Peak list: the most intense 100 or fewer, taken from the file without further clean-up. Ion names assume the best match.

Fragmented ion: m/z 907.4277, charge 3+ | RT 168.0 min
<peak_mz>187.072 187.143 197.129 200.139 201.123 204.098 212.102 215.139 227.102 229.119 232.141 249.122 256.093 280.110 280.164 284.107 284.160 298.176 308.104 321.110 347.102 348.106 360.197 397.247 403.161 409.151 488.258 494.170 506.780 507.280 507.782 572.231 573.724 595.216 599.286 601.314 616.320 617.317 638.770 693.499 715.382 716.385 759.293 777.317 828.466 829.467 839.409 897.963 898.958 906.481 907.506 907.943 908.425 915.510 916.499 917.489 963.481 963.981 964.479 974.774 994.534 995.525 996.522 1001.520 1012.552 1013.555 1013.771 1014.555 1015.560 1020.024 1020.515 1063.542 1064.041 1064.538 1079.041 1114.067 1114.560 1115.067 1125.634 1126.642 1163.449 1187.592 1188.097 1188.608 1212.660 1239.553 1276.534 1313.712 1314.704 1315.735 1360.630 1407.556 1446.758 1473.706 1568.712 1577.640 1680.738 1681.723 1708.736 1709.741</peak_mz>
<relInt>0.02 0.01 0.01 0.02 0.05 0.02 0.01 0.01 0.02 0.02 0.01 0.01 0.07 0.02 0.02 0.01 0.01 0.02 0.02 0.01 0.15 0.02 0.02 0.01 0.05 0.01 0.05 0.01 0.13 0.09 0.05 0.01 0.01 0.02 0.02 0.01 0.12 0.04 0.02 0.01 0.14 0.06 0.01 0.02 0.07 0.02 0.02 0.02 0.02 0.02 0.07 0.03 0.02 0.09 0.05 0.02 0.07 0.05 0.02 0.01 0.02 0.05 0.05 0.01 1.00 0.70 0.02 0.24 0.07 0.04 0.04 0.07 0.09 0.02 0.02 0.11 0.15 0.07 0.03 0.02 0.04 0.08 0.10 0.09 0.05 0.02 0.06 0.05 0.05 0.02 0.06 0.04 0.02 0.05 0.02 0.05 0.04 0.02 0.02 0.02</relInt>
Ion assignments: none made
Top candidate: no peptide assigned
Neutral mass: 2719.261 Da

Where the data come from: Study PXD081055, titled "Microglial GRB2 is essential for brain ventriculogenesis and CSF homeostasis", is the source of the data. Sample origin: Mus musculus. Sample conditions: material: whole brain; genotype: wild type (Grb2 fl/fl control). Digestion enzyme: trypsin. The instrument was Q Exactive Plus, and the fragmentation method was HCD.